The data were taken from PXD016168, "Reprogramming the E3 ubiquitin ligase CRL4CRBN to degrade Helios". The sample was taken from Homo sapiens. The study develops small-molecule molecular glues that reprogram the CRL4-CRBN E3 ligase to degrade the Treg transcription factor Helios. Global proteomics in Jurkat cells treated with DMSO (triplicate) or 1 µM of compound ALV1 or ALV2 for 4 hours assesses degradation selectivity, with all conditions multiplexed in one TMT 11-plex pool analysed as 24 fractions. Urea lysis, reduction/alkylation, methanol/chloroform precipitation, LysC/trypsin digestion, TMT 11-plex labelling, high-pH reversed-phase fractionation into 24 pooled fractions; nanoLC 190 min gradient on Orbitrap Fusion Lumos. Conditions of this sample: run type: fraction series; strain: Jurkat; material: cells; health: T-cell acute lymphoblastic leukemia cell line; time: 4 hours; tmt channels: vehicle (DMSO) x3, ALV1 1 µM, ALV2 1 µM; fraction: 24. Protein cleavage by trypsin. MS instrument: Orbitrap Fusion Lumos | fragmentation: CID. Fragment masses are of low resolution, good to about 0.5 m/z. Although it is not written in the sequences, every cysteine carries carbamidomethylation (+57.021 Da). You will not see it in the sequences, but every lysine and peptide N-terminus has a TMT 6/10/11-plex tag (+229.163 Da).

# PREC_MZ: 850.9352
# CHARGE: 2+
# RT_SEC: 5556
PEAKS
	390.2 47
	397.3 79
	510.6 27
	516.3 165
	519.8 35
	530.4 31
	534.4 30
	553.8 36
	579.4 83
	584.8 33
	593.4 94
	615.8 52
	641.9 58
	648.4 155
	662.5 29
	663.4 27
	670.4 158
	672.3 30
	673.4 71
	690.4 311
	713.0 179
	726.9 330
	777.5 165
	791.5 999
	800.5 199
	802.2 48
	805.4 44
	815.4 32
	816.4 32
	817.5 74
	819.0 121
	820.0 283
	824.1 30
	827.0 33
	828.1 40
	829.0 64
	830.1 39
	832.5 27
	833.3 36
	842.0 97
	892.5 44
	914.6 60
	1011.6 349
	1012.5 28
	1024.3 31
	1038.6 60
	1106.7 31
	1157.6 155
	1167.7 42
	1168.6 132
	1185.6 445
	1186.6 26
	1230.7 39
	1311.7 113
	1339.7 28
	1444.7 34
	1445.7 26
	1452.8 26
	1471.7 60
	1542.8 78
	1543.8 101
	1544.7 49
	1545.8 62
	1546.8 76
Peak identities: 516.3 = y(5); 817.5 = y(8); 914.6 = y(9); 1011.6 = y(10); 1311.7 = y(13); 390.2 = b(1); 534.4 = b(3); 690.4 = b(4); 1038.6 = b(8); 1185.6 = b(9); 593.4 = b(9)++; 1339.7 = b(11); 670.4 = b(11)++; 1452.8 = b(12); 726.9 = b(12)++; 791.5 = b(13)++; 672.3 = b(4)-H2O; 673.4 = b(4)-NH3; 1168.6 = b(9)-NH3; 662.5 = a(4); 1157.6 = a(9); 842.0 = precursor-H2O++; 1012.5 = y(10) iso1; 1186.6 = b(9) iso1
Likeliest peptide: CGSRPPPGFPGLET, probability 99%
Elemental formula: C72[13C]4H118N19[15N]O22S | Calculated monoisotopic mass: 1699.8555 Da | Bond coverage: 10 of 13 | Precursor neutral mass: 1699.856 Da | Peptide ends: one end was not made by the enzyme | Residues whose order the peaks leave open: G2-S3, P7-G8, P10-G11